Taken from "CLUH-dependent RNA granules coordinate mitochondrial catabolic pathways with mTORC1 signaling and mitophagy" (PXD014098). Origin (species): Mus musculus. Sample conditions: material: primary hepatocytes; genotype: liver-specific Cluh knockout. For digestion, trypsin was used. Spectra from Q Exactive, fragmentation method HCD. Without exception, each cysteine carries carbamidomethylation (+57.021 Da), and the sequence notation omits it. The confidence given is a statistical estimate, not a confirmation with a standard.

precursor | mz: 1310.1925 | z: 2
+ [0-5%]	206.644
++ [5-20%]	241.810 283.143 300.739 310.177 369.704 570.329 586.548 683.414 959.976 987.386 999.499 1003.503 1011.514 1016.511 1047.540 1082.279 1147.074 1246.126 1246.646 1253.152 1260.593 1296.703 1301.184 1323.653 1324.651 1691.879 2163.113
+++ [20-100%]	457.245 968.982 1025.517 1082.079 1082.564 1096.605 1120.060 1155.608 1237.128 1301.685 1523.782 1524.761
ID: NGQNAAVVHRFESLPAGSTLIFYK (0.90)
Modified residues: none
Error: +3.8 ppm
Share of listed intensity explained: 71%
Protein match: Torsin-1A-interacting protein 1 (Tor1aip1, Q921T2)
Location: 483-506
Organism: Mus musculus
Residues the ladder does not order: G2-R10, F11-E12, S13-L14, P15-A16, G17-T19
Fragment assignments:
- y2, 310.177
- y3, 457.245
- y4, 570.329
- y5, 683.414
- b19-H2O(2+), 959.976
- b19(2+), 968.982
- b20-H2O(2+), 1016.511
- b20(2+), 1025.517
- b10, 1047.540
- b21(2+), 1082.079
- y10, 1096.605
- b22-NH3(2+), 1147.074
- b22(2+), 1155.608
- b23(2+), 1237.128
- y23(2+), 1253.152
- y12, 1296.703
- precursor-H2O(2+), 1301.184
- precursor-NH3(2+), 1301.685
- b12, 1323.653
- b12 M+1, 1324.651
- b14, 1523.782
- b16, 1691.879
- b21, 2163.113